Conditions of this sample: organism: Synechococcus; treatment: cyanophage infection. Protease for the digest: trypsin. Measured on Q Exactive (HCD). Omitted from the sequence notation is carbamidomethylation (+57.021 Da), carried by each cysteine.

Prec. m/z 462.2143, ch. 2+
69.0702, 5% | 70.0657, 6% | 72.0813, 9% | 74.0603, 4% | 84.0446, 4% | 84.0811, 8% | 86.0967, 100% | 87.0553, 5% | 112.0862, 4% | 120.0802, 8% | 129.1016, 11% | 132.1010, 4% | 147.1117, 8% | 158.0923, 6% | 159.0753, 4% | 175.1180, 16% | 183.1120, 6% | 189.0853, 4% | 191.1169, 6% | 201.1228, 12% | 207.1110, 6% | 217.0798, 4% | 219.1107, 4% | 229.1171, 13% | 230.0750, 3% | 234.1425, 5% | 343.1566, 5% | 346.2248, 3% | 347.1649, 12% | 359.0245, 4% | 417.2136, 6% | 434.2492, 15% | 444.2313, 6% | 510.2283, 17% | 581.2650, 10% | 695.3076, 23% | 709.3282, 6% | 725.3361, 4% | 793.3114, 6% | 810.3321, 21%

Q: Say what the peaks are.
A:
m/z 86.0967: Imm-L/I
m/z 87.0553: Imm-N
m/z 112.0862: Imm-R-17
m/z 158.0923: y1-17
m/z 175.1180: y1
m/z 201.1228: a2
m/z 229.1171: b2
m/z 230.0750: int. DN
m/z 343.1566: b3
m/z 347.1649: y3
m/z 510.2283: y4
m/z 581.2650: y5
m/z 695.3076: y6
m/z 793.3114: y7-17
m/z 810.3321: y7

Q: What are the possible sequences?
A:
#1 IDNAYGDR, probability 99%